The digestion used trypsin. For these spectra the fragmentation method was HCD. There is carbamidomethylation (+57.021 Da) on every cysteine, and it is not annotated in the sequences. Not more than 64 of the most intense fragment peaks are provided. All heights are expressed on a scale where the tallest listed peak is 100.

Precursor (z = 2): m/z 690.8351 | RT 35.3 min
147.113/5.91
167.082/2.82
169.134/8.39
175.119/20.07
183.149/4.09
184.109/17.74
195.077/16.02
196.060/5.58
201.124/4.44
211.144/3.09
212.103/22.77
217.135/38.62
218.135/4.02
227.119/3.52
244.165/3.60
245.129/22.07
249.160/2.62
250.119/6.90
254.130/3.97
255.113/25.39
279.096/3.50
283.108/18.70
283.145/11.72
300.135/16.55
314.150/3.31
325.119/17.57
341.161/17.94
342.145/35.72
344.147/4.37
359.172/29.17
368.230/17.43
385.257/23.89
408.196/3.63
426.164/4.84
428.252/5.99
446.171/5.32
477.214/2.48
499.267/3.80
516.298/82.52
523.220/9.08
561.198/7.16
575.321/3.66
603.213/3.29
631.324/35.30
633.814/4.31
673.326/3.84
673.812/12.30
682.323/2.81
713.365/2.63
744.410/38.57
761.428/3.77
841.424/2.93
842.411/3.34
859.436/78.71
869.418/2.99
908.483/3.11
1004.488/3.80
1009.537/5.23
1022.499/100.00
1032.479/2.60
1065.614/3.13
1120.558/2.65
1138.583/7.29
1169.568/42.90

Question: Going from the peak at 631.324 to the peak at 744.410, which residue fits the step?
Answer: The separation is 113.086, consistent with leucine or isoleucine (L/I) at residue mass 113.084.

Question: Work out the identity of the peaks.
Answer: 175.119: y1 | 385.257: y3 | 516.298: y4 | 631.324: y5 | 744.410: y6 | 859.436: y7 | 1022.499: y8 | 1169.568: y9 | 633.814: y10++ | 212.103: b2 | 359.172: b3 | 368.230: y3-NH3 | 499.267: y4-NH3 | 841.424: y7-H2O | 842.411: y7-NH3 | 1004.488: y8-H2O | 195.077: b2-NH3 | 341.161: b3-H2O | 342.145: b3-NH3 | 184.109: a2 | 682.323: parent-NH3++ | 183.149: internal PI-CO | 211.144: internal PI | 217.135: internal PF-CO | 245.129: internal PF | 279.096: internal YD | 344.147: internal DID | 408.196: internal PFY | 426.164: internal FYD | 523.220: internal PFYD | 218.135: internal PF-CO M+1

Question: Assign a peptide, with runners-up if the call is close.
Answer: NPFYDIDMPIR
Confidence: secure, 99%
Alternative assignments: none found

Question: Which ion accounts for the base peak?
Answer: That peak, m/z 1022.499, is y8: the last 8 residues (YDIDMPIR), charge 1+.

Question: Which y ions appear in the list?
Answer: y1, y3, y4, y5, y6, y7, y8, y9 and y10.